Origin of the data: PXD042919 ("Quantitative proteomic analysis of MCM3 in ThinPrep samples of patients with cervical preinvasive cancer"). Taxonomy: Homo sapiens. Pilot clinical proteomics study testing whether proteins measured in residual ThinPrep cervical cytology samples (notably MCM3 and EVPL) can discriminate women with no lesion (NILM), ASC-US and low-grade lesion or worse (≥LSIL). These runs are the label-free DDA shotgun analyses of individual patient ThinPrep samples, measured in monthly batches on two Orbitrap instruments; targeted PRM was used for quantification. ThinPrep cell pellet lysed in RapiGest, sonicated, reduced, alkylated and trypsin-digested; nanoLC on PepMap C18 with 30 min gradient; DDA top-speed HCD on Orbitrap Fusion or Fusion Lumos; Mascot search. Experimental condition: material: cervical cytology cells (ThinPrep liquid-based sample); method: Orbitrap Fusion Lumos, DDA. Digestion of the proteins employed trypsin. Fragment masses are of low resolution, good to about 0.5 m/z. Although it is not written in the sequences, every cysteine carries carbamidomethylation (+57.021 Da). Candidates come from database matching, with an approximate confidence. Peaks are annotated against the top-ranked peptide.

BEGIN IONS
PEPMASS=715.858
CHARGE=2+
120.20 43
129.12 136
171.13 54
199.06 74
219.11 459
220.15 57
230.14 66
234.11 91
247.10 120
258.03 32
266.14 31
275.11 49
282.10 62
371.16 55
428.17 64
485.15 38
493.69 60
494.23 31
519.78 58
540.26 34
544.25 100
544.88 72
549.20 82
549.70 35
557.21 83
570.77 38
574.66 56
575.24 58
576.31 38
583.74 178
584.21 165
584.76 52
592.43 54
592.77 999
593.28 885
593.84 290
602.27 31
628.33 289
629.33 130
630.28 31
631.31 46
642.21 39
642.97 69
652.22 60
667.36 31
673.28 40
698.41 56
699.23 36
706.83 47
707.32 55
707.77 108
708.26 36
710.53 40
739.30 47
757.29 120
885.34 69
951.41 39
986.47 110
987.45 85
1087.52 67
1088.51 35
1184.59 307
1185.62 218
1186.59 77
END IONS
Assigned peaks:
y2+ 234.11
y3+ 371.16
y5+ 628.33
y6+ 757.29
y7+ 885.34
y8+ 986.47
y8++ 493.69
y9+ 1087.52
y9++ 544.25
y10+ 1184.59
y10++ 592.77
b2+ 247.10
y1-H2O+ 129.12
y6-H2O+ 739.30
y10-H2O++ 583.74
a2+ 219.11
precursor-H2O++ 706.83
precursor-NH3++ 707.77
y5+ M+1 629.33
y8+ M+1 987.45
y9+ M+1 1088.51
y10+ M+1 1185.62
Proposed peptides:
1. FVPTTKEPCHSK, probability 0.99
Bond coverage: 8 of 11
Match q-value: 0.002
Protein match: Small proline-rich protein 3 (SPRR3, Q9UBC9)
Observed mass: 1429.701 Da
Order taken from the database: F1-V2, P8-C9, S11-K12